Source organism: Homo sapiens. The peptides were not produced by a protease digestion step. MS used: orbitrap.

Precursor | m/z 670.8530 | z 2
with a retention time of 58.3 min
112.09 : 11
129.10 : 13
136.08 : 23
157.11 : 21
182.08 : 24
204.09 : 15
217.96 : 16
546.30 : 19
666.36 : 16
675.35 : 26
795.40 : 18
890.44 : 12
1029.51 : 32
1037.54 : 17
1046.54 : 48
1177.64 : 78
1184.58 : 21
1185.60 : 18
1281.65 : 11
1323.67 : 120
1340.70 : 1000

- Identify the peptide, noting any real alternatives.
  RFLEETNRLY
Match confidence: 0.99

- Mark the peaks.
  112.09 [Imm-R-NH3], 136.08 [Imm-Y], 182.08 [y1], 546.30 [b4], 666.36 [y5], 675.35 [b5], 795.40 [y6], 890.44 [b7], 1029.51 [b8-NH3], 1037.54 [y8], 1046.54 [b8], 1184.58 [y9], 1340.70 [precursor]